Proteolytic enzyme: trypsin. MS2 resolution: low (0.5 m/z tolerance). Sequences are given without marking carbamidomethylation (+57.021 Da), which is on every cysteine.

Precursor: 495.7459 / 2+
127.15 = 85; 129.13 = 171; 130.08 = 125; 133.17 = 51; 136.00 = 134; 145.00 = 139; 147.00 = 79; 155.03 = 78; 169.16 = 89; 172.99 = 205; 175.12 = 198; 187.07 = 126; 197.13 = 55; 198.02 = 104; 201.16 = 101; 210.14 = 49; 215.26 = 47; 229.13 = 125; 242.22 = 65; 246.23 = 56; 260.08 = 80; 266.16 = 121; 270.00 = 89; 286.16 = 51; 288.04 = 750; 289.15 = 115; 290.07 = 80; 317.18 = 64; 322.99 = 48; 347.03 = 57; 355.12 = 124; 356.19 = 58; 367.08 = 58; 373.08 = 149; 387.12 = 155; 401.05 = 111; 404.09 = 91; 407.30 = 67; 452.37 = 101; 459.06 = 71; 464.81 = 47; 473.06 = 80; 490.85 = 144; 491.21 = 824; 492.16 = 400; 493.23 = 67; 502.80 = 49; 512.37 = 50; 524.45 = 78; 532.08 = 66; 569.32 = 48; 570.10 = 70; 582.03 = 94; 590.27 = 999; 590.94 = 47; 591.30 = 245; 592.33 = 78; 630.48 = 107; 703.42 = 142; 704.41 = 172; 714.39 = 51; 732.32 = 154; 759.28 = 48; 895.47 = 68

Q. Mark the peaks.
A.
- 175.12: y1+
- 246.23: y2+
- 590.27: y5+
- 703.42: y6+
- 130.08: b1+
- 201.16: b2+
- 288.04: b3+
- 401.05: b4+
- 229.13: y2-NH3+
- 270.00: b3-H2O+
- 512.37: b5-H2O+
- 172.99: a2+
- 260.08: a3+

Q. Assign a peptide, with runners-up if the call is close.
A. (ac)-SASLENTAR, high